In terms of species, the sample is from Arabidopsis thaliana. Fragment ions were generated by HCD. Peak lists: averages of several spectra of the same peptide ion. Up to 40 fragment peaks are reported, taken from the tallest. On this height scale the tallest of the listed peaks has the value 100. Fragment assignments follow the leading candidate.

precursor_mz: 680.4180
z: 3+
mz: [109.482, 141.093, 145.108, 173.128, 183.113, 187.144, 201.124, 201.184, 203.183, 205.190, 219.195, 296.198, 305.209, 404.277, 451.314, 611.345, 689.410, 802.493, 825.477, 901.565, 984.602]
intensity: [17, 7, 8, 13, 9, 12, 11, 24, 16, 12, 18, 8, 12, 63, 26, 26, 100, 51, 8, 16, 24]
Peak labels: 173.128 = int VT-CO; 183.113 = int VT-H2O; 201.124 = int VT; 305.209 = tag ion; 404.277 = b1; 451.314 = y1; 611.345 = y2; 689.410 = b4; 802.493 = b5; 825.477 = y4; 901.565 = b6; 984.602 = b7-H2O
Top candidate: (+304.21)-VIGDLVTVLTLC(+57.02)K(+304.21), probability 99%
Monoisotopic mass: 2038.2322 Da | Matched intensity: 74% | Protein's organism: Arabidopsis thaliana | Residues the ladder does not order: I2-D4, T7-L9, T10-L11